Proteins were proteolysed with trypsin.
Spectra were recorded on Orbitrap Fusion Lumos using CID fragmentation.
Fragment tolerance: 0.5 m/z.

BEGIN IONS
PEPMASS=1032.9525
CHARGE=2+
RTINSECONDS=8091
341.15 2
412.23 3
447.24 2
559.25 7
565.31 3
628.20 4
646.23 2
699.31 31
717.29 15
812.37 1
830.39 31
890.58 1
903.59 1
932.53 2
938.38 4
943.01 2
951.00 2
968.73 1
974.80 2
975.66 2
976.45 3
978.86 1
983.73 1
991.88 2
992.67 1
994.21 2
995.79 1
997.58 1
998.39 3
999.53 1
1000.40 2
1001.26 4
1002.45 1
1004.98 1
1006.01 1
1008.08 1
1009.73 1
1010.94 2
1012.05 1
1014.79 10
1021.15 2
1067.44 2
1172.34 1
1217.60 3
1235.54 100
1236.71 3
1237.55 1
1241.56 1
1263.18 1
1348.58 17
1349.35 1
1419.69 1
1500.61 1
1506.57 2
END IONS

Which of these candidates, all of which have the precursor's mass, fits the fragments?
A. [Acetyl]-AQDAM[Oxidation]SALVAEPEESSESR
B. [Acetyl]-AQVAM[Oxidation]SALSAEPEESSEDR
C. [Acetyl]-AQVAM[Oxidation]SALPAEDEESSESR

Answer: C, [Acetyl]-AQVAM[Oxidation]SALPAEDEESSESR. Totals of matched b and y ions: 3 for A, 11 for B and 16 for C.

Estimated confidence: confident
Peak assignments: b4 412.23 | b5 559.25 | y5 565.31 | b6-H2O 628.20 | b6 646.23 | b7-H2O 699.31 | b7 717.29 | b8 830.39 | y8 938.38 | y18^2+ 976.45 | b10 998.39 | b10 isotope 999.53 | y9 1067.44 | y11-H2O 1217.60 | y11 1235.54 | y11 isotope 1236.71 | y12 1348.58 | b14 1500.61 | y14 1506.57